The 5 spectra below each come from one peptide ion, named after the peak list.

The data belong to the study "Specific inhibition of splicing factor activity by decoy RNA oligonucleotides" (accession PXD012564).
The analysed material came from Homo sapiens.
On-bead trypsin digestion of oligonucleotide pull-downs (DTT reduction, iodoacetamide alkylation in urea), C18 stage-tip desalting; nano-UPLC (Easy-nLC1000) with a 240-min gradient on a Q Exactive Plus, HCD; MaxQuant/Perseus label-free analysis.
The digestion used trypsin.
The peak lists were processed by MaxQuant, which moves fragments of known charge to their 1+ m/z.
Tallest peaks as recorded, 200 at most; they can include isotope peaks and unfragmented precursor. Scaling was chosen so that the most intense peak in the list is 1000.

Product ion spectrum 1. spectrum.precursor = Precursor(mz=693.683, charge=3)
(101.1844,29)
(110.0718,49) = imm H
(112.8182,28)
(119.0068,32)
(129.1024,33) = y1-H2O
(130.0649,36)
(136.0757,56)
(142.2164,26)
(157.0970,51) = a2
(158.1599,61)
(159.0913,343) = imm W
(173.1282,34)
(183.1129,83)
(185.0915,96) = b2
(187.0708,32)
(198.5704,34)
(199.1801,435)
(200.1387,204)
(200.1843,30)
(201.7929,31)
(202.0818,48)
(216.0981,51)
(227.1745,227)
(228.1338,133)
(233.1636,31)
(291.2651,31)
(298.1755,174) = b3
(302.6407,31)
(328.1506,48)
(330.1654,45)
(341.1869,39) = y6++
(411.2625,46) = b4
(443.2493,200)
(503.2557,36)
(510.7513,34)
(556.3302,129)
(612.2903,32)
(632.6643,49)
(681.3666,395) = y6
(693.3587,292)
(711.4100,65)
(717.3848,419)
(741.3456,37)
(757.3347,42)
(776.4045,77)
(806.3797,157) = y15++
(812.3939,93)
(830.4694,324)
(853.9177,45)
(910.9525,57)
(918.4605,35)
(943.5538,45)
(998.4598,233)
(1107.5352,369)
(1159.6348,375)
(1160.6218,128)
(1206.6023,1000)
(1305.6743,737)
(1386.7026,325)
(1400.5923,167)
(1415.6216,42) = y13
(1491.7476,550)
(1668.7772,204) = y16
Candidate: SPLLGPVSSGWGEMPNVHSK
Reliability: 0.90
Bonds covered: 6 of 19
Taxon: Homo sapiens
Measured neutral mass: 2078.027 Da

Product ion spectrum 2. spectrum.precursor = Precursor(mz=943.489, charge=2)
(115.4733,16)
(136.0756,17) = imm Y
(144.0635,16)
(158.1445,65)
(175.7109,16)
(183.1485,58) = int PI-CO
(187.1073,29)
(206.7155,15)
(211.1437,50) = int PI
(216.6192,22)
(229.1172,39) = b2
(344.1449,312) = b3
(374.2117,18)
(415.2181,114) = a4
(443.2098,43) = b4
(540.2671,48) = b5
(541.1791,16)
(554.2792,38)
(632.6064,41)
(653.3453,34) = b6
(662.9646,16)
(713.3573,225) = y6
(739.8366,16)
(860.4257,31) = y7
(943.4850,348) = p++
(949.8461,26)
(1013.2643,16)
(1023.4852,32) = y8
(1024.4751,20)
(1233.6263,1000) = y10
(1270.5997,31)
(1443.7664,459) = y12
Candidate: VEDVPIPIYFPPESQR
Reliability: 0.99
Bonds covered: 8 of 15
Taxon: Homo sapiens
Measured neutral mass: 1884.963 Da

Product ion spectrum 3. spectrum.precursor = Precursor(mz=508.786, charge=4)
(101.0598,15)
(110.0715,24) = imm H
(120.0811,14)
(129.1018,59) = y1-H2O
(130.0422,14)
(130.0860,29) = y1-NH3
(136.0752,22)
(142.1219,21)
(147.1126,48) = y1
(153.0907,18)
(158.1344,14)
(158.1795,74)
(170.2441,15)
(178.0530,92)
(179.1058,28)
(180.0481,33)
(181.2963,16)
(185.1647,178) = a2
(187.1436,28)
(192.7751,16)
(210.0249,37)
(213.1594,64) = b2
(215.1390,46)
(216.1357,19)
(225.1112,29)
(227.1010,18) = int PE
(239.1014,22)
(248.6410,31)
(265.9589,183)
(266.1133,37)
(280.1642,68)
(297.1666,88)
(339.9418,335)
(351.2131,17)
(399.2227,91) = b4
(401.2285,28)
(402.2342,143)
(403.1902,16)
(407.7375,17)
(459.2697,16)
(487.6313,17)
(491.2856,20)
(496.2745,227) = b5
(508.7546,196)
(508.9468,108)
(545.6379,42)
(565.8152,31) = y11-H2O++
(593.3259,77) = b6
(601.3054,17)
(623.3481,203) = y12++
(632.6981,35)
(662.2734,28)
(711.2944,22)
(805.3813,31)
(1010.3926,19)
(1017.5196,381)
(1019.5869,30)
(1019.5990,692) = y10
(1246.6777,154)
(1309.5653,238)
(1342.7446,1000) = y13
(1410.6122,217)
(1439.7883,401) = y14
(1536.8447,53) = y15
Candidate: LVEGPPPPPEPPKTAVAHAK
Reliability: 0.90
Bonds covered: 8 of 19
Taxon: Homo sapiens
Measured neutral mass: 2031.115 Da

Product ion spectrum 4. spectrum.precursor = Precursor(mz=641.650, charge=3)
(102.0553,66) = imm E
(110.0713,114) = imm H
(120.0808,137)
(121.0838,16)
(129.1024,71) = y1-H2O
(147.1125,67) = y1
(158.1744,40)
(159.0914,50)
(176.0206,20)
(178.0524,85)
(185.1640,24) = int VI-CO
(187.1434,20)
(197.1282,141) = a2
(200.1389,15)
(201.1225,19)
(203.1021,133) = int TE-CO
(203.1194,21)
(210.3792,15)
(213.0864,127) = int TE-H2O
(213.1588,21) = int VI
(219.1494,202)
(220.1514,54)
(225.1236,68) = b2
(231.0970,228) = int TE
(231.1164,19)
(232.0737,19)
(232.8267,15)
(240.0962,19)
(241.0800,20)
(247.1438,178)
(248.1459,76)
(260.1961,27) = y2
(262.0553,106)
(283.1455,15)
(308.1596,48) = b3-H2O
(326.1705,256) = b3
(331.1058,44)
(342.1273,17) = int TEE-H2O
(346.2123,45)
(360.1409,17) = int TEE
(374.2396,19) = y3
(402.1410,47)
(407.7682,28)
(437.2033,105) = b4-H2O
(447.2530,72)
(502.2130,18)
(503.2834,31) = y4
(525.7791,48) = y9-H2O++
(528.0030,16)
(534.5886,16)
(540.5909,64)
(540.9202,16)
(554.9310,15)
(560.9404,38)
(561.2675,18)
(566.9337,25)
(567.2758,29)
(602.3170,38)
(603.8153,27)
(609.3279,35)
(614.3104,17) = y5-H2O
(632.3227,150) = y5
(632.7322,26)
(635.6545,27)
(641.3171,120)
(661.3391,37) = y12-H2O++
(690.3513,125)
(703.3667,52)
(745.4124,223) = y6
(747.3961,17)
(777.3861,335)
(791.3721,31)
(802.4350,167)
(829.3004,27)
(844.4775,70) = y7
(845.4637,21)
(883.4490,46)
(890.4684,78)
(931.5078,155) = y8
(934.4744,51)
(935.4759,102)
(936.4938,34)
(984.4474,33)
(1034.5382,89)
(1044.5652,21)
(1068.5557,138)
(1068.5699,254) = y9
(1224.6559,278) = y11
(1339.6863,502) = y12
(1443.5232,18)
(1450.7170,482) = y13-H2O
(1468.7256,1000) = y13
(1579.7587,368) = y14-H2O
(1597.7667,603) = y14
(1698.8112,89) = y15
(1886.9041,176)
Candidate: (-17.03)-QLTEEDGVHSVIEENIK
Reliability: 0.99
Bonds covered: 14 of 16
Taxon: Homo sapiens
Measured neutral mass: 1921.928 Da

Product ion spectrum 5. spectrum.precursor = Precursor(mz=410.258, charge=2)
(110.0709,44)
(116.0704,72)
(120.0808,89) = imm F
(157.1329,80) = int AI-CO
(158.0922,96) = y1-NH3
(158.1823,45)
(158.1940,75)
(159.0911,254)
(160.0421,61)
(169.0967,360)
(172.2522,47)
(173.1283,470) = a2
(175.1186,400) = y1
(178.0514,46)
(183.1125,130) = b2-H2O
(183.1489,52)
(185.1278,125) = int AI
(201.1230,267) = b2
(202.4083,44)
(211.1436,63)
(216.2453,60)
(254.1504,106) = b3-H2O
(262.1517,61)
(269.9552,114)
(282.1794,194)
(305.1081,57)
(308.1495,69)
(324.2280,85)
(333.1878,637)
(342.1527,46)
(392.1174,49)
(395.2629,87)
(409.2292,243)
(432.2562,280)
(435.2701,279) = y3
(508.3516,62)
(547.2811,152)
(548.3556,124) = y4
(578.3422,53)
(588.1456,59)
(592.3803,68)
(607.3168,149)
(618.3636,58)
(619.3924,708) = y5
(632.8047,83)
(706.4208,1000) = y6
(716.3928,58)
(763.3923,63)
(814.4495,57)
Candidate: LSAIFLR
Reliability: 0.99
Bonds covered: 5 of 6
Taxon: Homo sapiens
Measured neutral mass: 818.501 Da